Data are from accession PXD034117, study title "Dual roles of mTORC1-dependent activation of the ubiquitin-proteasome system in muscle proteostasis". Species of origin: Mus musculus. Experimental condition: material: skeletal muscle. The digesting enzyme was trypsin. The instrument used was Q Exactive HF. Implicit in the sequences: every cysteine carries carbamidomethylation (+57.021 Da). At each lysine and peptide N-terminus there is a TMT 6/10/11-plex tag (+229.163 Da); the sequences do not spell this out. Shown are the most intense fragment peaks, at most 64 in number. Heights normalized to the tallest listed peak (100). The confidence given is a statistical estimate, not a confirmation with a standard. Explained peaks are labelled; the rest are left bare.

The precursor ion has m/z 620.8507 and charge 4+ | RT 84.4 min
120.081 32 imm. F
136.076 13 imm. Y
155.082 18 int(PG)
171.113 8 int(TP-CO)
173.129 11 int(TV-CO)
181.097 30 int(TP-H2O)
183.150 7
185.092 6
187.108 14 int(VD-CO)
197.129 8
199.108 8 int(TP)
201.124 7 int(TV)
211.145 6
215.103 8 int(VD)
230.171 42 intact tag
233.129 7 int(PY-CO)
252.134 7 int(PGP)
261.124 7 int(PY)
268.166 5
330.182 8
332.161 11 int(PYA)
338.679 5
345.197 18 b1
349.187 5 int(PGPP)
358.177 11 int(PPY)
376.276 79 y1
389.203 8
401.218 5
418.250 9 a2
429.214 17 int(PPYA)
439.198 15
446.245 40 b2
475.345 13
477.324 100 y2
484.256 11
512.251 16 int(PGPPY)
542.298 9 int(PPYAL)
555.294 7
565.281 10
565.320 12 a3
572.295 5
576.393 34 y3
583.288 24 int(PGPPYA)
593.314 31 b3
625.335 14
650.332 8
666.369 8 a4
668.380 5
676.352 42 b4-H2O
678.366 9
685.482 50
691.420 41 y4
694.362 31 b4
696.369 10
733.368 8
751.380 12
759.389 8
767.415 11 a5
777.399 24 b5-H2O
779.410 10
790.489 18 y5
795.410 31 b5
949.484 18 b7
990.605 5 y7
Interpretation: DTFTTPGPPYALTVVDVTK (99%)
Modified residues: only the fixed ones | Formula: C109[13C]8H184N22[15N]2O34 | Mass error: +4.9 ppm | Share of listed intensity explained: 77% | Protein: Titin (Ttn, A2ASS6) | Residues: 15968-15986 | Species: Mus musculus | Measured neutral mass: 2479.374 Da | Residues the ladder does not order: P6-G7, P8-L12, T13-V14